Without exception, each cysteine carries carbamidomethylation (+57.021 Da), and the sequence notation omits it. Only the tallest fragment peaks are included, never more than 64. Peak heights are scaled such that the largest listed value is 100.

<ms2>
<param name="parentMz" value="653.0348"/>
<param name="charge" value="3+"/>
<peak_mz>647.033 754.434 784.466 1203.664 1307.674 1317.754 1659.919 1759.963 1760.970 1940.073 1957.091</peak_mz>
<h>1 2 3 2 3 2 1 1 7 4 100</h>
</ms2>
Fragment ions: precursor-18^3 at 647.03 | b6 at 754.43 | y7 at 784.47 | y11 at 1203.66 | y14 at 1659.92 | y15 at 1760.97 | precursor at 1957.09
Candidate peptides:
1) PVTEK[hydroxyisobutyryl]LPANHPLLTGQR (prob. 40%)

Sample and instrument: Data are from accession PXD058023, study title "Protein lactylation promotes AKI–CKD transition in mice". The sample derives from Mus musculus. Experimental condition: material: kidney. Protein cleavage by trypsin. Instrument used: timsTOF Pro. These are deconvoluted peaks, so an ion of higher charge, the precursor included, can appear at its 1+ m/z.